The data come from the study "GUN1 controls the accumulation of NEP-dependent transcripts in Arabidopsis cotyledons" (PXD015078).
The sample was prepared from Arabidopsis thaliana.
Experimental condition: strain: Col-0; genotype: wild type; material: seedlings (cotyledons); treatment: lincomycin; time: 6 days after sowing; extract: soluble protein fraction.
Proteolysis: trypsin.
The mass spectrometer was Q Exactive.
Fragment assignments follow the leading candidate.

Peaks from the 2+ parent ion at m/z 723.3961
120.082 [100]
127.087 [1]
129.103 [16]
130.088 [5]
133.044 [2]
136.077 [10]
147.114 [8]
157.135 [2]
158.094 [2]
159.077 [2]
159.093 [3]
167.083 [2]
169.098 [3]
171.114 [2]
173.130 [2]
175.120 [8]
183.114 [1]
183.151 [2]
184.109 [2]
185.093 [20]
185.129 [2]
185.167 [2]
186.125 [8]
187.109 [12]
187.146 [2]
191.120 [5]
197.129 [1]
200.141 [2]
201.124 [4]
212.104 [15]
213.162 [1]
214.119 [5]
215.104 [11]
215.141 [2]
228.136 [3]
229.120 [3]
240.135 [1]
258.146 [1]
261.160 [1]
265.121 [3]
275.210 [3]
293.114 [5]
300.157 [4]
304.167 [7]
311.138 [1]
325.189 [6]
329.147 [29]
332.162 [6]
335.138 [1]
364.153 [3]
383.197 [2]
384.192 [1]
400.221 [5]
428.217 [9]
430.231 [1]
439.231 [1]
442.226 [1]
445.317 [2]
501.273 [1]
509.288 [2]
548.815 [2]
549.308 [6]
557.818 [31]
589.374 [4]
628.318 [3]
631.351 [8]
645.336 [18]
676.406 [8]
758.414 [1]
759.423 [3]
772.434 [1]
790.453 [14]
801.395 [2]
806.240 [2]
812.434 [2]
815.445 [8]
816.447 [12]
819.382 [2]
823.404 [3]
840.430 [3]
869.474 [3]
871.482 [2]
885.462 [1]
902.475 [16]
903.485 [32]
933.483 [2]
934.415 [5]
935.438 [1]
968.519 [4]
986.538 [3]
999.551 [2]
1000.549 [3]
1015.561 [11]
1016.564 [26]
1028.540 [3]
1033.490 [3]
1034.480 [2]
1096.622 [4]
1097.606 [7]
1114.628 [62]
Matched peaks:
  147.11 y1 +K
  275.21 y2 +K
  445.32 y4 +GL
  589.37 y6 +GS
  676.41 y7 +S
  790.45 y8 +N
  509.29 y10^2 +NL
  1114.63 y11 +P
  557.82 y11^2
  631.35 y12^2 +F
  185.09 b2 +[+42.0106]-AA
  332.16 b3 +F
  129.10 y1-H2O
  130.09 y1-NH3
  772.43 y8-H2O
  999.55 y10-H2O
  1000.55 y10-NH3
  1096.62 y11-H2O
  1097.61 y11-NH3
  548.82 y11-H2O^2
  549.31 y11-NH3^2
  167.08 b2-H2O
  304.17 a3
  171.11 int GL
  184.11 int PN-CO
  200.14 int NL-CO
  212.10 int PN
  228.14 int NL
  240.14 int SGL-H2O
  258.15 int SGL
  325.19 int PNL
  439.23 int PNLN
  120.08 imm(F)
Suggested sequence: [+42.0106]-AAFPNLNSGSGLKK
Confidence: confident
PTMs: acetylation on the N-terminus
Theoretical neutral mass: 1444.7674 Da
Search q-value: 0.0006
Order not shown by the fragments: A1-A2, N5-L6, G9-S10, G11-L12